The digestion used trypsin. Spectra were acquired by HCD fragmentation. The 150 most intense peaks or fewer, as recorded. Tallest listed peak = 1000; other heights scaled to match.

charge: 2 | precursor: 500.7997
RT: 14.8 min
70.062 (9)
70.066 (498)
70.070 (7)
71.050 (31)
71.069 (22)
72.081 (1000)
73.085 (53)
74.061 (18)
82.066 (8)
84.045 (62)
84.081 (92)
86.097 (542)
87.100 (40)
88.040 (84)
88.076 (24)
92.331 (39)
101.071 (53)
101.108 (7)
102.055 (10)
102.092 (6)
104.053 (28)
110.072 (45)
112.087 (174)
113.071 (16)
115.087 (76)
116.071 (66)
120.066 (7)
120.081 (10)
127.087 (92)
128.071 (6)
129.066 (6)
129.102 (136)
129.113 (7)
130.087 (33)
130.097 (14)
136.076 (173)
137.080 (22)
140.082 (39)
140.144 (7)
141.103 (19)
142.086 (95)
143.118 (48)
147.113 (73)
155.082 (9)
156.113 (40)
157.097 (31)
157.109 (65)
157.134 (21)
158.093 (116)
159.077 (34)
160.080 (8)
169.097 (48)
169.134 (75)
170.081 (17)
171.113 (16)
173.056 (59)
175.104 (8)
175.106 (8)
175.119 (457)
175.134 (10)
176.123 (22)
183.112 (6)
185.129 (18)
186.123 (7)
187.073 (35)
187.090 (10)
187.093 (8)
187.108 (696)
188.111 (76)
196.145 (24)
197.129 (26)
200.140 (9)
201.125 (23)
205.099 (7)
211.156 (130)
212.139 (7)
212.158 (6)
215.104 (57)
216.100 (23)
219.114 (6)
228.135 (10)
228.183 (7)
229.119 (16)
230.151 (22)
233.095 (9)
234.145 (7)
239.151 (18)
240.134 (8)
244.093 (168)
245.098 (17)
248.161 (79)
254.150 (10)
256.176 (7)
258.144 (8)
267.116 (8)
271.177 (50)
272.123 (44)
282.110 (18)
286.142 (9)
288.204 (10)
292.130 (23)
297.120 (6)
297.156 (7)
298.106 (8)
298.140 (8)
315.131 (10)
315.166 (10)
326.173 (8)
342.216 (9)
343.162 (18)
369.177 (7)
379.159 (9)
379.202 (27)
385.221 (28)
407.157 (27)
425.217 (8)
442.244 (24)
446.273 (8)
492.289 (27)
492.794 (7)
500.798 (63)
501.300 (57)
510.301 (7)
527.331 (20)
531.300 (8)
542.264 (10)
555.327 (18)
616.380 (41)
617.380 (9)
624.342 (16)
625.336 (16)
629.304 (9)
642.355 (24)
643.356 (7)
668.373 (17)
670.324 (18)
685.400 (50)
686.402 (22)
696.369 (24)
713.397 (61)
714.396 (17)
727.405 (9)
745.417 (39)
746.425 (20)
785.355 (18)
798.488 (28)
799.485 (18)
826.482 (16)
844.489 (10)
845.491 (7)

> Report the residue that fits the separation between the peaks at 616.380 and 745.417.
The two peaks differ by 129.037; this matches glutamate (E), residue mass 129.043.

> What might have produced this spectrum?
1. RVEGISALR [0.99]

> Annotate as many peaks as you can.
175.12 -> y1, 288.20 -> y2, 446.27 -> y4, 616.38 -> y6, 745.42 -> y7, 844.49 -> y8, 256.18 -> b2, 385.22 -> b3, 442.24 -> b4, 555.33 -> b5, 642.36 -> b6, 713.40 -> b7, 826.48 -> b8, 157.11 -> y1-H2O, 158.09 -> y1-NH3, 271.18 -> y2-NH3, 342.22 -> y3-NH3, 727.41 -> y7-H2O, 239.15 -> b2-NH3, 425.22 -> b4-NH3, 624.34 -> b6-H2O, 625.34 -> b6-NH3, 696.37 -> b7-NH3, 129.11 -> a1, 228.18 -> a2, 527.33 -> a5, 685.40 -> a7, 798.49 -> a8, 492.29 -> p-NH3²⁺, 500.80 -> p²⁺, 240.13 -> internal GIS-H2O, 258.14 -> internal GIS, 286.14 -> internal VEG, 72.08 -> imm. V, 84.05 -> imm. E-H2O, 86.10 -> imm. L/I, 102.06 -> imm. E, 112.09 -> imm. R-NH3, 73.09 -> imm. V 13C, 87.10 -> imm. L/I 13C, 176.12 -> y1 13C, 492.79 -> p-NH3²⁺ 13C, 501.30 -> p²⁺ 13C, 617.38 -> y6 13C, 643.36 -> b6 13C, 686.40 -> a7 13C, 714.40 -> b7 13C, 746.43 -> y7 13C, 799.49 -> a8 13C, 845.49 -> y8 13C

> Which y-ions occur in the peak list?
y1, y2, y4, y6, y7 and y8.

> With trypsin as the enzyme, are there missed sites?
1; cleavage was missed after R1.

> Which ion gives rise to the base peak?
m/z 72.081 = imm. V; the immonium ion of valine.